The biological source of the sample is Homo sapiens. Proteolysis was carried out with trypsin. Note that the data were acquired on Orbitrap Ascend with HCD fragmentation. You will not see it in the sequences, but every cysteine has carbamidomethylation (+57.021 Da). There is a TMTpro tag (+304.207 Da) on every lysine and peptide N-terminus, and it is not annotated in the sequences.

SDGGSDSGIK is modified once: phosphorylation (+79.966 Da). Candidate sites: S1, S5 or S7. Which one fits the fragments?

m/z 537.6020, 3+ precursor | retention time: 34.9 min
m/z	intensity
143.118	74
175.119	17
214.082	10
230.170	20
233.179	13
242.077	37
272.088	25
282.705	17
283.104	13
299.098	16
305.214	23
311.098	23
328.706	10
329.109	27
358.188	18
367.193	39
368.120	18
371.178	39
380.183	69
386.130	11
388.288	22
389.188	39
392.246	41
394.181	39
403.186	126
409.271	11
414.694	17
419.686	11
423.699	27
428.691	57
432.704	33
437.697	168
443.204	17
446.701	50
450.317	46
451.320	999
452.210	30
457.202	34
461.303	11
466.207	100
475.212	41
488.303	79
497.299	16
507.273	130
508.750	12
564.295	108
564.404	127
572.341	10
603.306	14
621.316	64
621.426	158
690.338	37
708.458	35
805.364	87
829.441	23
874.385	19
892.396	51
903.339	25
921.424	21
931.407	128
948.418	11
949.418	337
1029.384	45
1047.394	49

The site that agrees with y_4 at 708.458 and b_6 at 903.339 is S5 and not S7. ion(s): b_2 at 507.273, b_3 at 564.295 and b_4 at 621.316 | fits: S5 | does not fit: S1. SDGGS[Phospho]DSGIK, modified at S5.

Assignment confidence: 0.99
Annotated peaks: 451.320: y_1, 564.404: y_2, 282.705: y_2²⁺, 621.426: y_3, 708.458: y_4, 392.246: b_1, 507.273: b_2, 564.295: b_3, 621.316: b_4, 903.339: b_6, 1047.394: b_8, 603.306: b_4-H2O, 690.338: b_5-H3PO4, 805.364: b_6-H3PO4, 892.396: b_7-H3PO4, 949.418: b_8-H3PO4, 1029.384: b_8-H2O, 305.214: tag ion